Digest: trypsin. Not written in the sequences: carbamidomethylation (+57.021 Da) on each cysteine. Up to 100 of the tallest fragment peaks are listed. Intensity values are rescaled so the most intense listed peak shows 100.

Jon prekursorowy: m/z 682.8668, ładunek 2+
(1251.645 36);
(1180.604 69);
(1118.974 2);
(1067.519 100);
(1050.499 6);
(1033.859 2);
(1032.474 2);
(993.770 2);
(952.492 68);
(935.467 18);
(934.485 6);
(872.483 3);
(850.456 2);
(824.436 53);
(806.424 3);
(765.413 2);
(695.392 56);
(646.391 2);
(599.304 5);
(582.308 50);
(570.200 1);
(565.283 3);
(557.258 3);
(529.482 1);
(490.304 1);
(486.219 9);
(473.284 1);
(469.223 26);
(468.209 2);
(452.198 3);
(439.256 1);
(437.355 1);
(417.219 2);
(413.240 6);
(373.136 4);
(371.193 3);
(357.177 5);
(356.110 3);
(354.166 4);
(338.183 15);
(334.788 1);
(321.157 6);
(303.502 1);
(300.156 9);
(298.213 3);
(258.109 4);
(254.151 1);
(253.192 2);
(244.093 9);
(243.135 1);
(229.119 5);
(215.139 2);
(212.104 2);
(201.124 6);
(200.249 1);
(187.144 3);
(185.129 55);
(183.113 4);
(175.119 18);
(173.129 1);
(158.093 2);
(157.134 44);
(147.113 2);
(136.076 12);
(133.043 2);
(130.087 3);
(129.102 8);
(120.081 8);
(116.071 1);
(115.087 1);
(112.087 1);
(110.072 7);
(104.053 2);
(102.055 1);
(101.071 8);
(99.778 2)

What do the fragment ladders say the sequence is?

For precursor m/z 682.8668 and charge 2+: neutral mass 1363.719 Da.

From the C-terminus, the y series, with water plus one proton (19.018) as its origin:
y1 175.119: +156.101 = R
y2 338.183: +163.064 = Y
y3 469.223: +131.040 = M
y4 582.308: +113.085 = L/I
y5 695.392: +113.084 = L/I
y6 824.436: +129.044 = E
y7 952.492: +128.056 = Q
y8 1067.519: +115.027 = D
y9 1180.604: +113.085 = L/I
y10 1251.645: +71.041 = A
Interval from the last y ion to the full peptide (MH+): 113.08 = L/I

The b series goes from the N-terminus, and its starting value is a proton (1.007):
b2 185.129: +184.122 = a gap consistent with A + L/I
b3 298.213: +113.084 = L/I
b4 413.240: +115.027 = D

Matched to IALDQEILMYR, 1363.717 Da calc. Caveat: nothing in these steps tells L from I.

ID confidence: confident
Peak identities: 101.071 imm(Q) | 102.055 imm(E) | 104.053 imm(M) | 112.087 imm(R-NH3) | 136.076 imm(Y) | 157.134 a2 | 158.093 y1-NH3 | 175.119 y1 | 185.129 b2 | 201.124 int. LD-CO | 215.139 int. EI-CO | 229.119 int. LD | 243.135 int. EI | 244.093 int. DQ | 258.109 int. QE | 298.213 b3 | 300.156 int. ALD | 321.157 y2-NH3 | 338.183 y2 | 357.177 int. LDQ | 371.193 int. QEI | 373.136 int. DQE | 413.240 b4 | 452.198 y3-NH3 | 469.223 y3 | 486.219 int. LDQE | 565.283 y4-NH3 | 582.308 y4 | 695.392 y5 | 765.413 b7-H2O | 806.424 y6-H2O | 824.436 y6 | 934.485 y7-H2O | 935.467 y7-NH3 | 952.492 y7 | 1050.499 y8-NH3 | 1067.519 y8 | 1180.604 y9 | 1251.645 y10